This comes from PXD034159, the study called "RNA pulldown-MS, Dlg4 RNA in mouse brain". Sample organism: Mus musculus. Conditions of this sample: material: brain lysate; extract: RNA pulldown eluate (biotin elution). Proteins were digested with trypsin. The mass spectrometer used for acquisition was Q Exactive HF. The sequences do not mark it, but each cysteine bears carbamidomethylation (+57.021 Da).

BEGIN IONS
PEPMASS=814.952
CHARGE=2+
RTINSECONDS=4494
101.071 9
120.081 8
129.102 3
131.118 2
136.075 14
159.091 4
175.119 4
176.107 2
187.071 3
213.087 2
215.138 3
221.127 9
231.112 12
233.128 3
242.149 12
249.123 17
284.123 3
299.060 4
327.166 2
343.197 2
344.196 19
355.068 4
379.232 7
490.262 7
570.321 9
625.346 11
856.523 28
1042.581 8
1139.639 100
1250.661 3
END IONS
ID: FTLQPGEPSTGLLIR (high)
PTMs: none
Theoretical neutral mass: 1627.8934 Da
Explained intensity: 85%
Bond coverage: 5 of 14
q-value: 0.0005
Protein: tRNA 2'-phosphotransferase 1 (Trpt1, Q8K3A2)
Residues: 82-96
Peak annotations: 175.119 y1, 856.523 y8, 1042.581 y10, 1139.639 y11, 570.321 y11++, 249.123 b2, 490.262 b4, 1250.661 y12-NH3, 625.346 y12-H2O++, 231.112 b2-H2O, 344.196 b3-H2O, 221.127 a2, 187.071 int(GE), 215.138 int(TL), 242.149 int(LQ), 284.123 int(PGE), 343.197 int(TLQ), 101.071 Q immonium, 120.081 F immonium